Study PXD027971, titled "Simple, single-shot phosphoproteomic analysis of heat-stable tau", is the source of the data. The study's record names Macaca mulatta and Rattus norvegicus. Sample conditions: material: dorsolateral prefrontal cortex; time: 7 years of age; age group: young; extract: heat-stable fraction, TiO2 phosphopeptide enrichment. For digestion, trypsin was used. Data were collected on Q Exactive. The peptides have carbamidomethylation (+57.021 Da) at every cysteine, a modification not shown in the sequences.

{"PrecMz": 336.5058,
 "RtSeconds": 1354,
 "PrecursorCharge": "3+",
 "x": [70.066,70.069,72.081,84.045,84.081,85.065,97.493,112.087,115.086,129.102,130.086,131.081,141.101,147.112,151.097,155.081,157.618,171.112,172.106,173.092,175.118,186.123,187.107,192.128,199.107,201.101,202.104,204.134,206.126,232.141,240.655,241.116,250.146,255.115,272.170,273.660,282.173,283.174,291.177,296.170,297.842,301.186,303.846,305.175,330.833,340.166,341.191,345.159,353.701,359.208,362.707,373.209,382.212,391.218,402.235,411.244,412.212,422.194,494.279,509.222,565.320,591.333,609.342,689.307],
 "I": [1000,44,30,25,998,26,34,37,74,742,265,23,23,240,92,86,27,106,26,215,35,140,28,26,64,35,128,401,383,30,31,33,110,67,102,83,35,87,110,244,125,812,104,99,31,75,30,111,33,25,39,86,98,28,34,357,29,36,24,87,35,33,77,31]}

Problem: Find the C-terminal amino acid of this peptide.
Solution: Lysine, symbol K.

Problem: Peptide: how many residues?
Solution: Length: 9 residues.

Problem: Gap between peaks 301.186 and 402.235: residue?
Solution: The gap comes to 101.049. The residue that fits is threonine (T), residue mass 101.048.

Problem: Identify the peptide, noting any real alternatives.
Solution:
1. GKRS(ph)PTPGK: 0.99

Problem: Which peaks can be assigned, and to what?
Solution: 147.11 (y1), 204.13 (y2), 301.19 (y3), 151.10 (y3^2), 402.24 (y4), 250.15 (y5^2), 186.12 (b2), 509.22 (b4), 255.12 (b4^2), 129.10 (y1-H2O), 130.09 (y1-NH3), 187.11 (y2-NH3), 283.17 (y3-H2O), 362.71 (y7-H3PO4^2), 411.24 (b4-H3PO4), 206.13 (b4-H3PO4^2), 609.34 (b6-H3PO4), 689.31 (b6-H2O), 305.18 (b6-H3PO4^2), 345.16 (b6-H2O^2), 353.70 (b7-H3PO4^2), 382.21 (b8-H3PO4^2), 422.19 (b8-H2O^2), 303.85 (p-H3PO4^3), 330.83 (p-NH3^3), 155.08 (int PG), 171.11 (int PT-CO), 199.11 (int PT), 70.07 (imm. P), 84.08 (imm. K-NH3), 112.09 (imm. R-NH3)

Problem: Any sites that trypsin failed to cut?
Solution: Yes, 2: after K2 and R3.